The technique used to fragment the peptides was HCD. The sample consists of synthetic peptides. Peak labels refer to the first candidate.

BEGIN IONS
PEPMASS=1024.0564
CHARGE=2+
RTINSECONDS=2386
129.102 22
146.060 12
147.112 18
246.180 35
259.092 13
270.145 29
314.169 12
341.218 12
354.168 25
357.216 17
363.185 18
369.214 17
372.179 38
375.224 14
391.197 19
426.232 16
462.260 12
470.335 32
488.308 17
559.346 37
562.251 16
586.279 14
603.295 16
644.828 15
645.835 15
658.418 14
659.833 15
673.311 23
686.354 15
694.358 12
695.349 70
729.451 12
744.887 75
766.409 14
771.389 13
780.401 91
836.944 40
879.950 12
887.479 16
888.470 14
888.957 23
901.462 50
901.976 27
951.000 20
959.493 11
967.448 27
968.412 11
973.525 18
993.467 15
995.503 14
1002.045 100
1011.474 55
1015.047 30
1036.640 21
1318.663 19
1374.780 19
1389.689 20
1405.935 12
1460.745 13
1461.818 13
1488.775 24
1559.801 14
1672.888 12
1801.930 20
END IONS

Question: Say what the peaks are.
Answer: 129.102 = y1-H2O, 147.112 = y1, 246.180 = y2, 270.145 = b3, 314.169 = internal ALE, 357.216 = y3-H2O, 375.224 = y3, 488.308 = y4, 559.346 = y5, 586.279 = b5, 603.295 = b12++, 658.418 = y6, 659.833 = b13++, 673.311 = b6, 686.354 = b14-H2O++, 695.349 = b14++, 729.451 = y7, 744.887 = b15++, 771.389 = b16-H2O++, 780.401 = b16++, 836.944 = b17++, 901.462 = b18++, 951.000 = b19++, 973.525 = y19++, 993.467 = b10-H2O, 1011.474 = b10, 1015.047 = precursor-H2O++, 1036.640 = y10, 1318.663 = b13, 1374.780 = y14, 1389.689 = b14, 1461.818 = y15, 1488.775 = b15, 1559.801 = b16, 1672.888 = b17, 1801.930 = b18

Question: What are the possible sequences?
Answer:
1. TPAC(+57.02)RSPGPSPPIAVALEVK	0.99

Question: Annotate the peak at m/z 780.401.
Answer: At m/z 780.401: b16++, corresponding to the first 16 residues (TPACRSPGPSPPIAVA), charge 2+.

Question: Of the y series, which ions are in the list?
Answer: y1, y2, y3, y4, y5, y6, y7, y10, y14, y15 and y19.

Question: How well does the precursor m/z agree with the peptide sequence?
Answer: Calculation gives m/z 1024.0539, hence an error of +2.5 ppm.

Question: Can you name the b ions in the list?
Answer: b3, b5, b6, b10, b12, b13, b14, b15, b16, b17, b18 and b19.